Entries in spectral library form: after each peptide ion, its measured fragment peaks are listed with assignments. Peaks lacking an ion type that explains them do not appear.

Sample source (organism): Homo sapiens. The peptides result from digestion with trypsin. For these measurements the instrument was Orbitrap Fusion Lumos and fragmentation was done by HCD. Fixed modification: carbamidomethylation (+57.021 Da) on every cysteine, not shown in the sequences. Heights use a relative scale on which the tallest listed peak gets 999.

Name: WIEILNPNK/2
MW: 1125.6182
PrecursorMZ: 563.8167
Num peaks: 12
129.102 788 y1-H2O
159.091 410 imm. W
272.175 940 a2
300.171 168 b2
358.208 591 y3
472.252 262 y4
585.336 222 y5
637.366 696 b5-H2O
698.418 228 y6
809.447 170 y7-H2O
827.462 999 y7
940.544 247 y8
Probability correct: 99%

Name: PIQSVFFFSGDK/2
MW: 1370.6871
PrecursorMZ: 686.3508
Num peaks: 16
120.081 840 imm. F
129.102 336 y1-H2O
147.113 189 y1
183.149 999 a2
211.144 472 b2
242.150 170 int. IQ
339.203 467 b3
406.194 201 y4
572.275 212 y10-H2O++
700.330 187 y6
847.398 591 y7
946.466 168 y8
1033.498 840 y9
1144.532 485 y10-NH3
1161.555 919 y10
1274.637 306 y11
Probability correct: 99%

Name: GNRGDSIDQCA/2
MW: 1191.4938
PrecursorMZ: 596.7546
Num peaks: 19
133.043 282 imm. C(cam)
232.075 146 y2-H2O
244.093 228 int. DQ
250.086 698 y2
360.134 100 y3-H2O
361.118 54 y3-NH3
404.123 56 int. DQC
408.186 140 b8++
472.215 84 b9++
500.221 172 b5
552.230 124 b10++
587.253 229 b6
672.342 273 a7
682.327 62 b7-H2O
700.338 598 b7
797.356 50 b8-H2O
815.364 999 b8
915.427 93 a9
943.422 835 b9
Probability correct: 99%

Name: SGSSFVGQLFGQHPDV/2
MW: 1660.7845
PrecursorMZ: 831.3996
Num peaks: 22
145.060 90 b2
214.082 84 b3-H2O
301.114 138 b4-H2O
323.146 111 int. GQH
330.166 174 y3
438.198 138 a5
448.182 262 b5-H2O
449.215 160 y4-H2O
466.194 147 b5
467.225 223 y4
470.215 110 int. FGQH
547.251 79 b6-H2O
565.261 80 b6
652.305 282 y6
799.373 342 y7
912.456 256 y8
1023.492 105 y9-NH3
1040.514 80 y9
1080.513 97 y10-NH3
1097.536 999 y10
1196.604 397 y11
1343.671 101 y12
Probability correct: 99%